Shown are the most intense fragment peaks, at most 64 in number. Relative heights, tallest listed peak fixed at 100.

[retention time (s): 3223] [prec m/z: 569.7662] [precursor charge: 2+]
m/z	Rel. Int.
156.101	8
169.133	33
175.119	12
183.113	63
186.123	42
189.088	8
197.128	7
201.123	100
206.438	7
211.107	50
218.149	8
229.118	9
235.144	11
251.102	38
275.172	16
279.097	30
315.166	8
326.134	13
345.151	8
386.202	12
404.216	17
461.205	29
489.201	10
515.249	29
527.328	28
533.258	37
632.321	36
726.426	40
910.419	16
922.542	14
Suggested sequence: EVDYVEEGKA
Certainty: 99%
Could also be: none close
Modified residues: none
Formula: C49H75N11O20
Calculated mass: 1137.5190 Da
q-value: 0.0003
Species: Pseudomonas aeruginosa
Annotated peaks: y2 at 218.149; y3 at 275.172; y4 at 404.216; y5 at 533.258; y6 at 632.321; y8 at 910.419; b2 at 229.118; y4-H2O at 386.202; y5-H2O at 515.249; b2-H2O at 211.107; b3-H2O at 326.134; b4-H2O at 489.201; a2 at 201.123; int GK at 186.123; int DY-CO at 251.102; int DY at 279.097; int EGK at 315.166

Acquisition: The sample was obtained from Pseudomonas aeruginosa PAO1. Conditions of this sample: material: cells; medium: M9 minimal medium; time: 16 h (mid-log phase). Cleaved with trypsin. Instrument of acquisition: Q Exactive.